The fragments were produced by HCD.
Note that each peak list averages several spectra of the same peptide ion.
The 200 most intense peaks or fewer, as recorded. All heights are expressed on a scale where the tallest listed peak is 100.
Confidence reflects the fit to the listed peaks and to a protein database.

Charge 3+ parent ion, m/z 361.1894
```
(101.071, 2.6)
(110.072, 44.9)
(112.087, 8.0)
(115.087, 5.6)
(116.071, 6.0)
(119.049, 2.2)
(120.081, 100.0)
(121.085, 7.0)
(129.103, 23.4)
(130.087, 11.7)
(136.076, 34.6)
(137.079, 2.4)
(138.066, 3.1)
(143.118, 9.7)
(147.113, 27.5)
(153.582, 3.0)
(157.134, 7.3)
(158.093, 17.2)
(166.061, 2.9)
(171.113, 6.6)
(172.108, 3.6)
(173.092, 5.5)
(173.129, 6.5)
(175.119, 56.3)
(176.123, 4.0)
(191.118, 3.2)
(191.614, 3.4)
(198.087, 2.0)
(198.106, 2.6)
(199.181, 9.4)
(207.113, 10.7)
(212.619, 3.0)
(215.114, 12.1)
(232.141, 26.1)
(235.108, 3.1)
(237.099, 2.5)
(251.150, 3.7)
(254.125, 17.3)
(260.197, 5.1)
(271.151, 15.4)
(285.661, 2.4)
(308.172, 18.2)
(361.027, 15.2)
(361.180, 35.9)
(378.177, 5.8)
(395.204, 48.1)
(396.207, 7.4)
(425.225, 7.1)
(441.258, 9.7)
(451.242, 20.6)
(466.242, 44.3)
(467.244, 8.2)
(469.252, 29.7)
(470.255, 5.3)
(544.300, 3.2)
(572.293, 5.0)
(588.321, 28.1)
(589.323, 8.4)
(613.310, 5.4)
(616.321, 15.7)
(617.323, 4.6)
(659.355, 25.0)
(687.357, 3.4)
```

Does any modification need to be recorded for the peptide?
Negative.

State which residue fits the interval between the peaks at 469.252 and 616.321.
The observed gap, 147.069, agrees with the residue mass of phenylalanine (F), 147.068.

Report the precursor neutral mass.
Taking the proton mass 1.00728 off the m/z and then multiplying by 3 gives 1080.546 Da.

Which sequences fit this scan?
{"NRPTFAYGR": "high"}

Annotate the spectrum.
120.08 immonium F | 175.12 y1 | 395.20 y3 | 466.24 y4 | 469.25 b4 | 588.32 a5 | 232.14 y2 | 659.36 a6 | 451.24 b4-H2O | 254.13 b2-NH3 | 158.09 y1-NH3 | 616.32 b5 | 271.15 b2 | 215.11 y2-NH3 | 207.11 int(AY-CO) | 441.26 a4 | 589.32 a5 iso1 | 467.24 y4 iso1 | 112.09 immonium R-NH3 | 396.21 y3 iso1 | 121.09 immonium F iso1 | 378.18 y3-NH3 | 613.31 y5 | 470.26 b4 iso1 | 617.32 b5 iso1 | 176.12 y1 iso1 | 687.36 b6 | 235.11 int(AY) | 198.11 y3++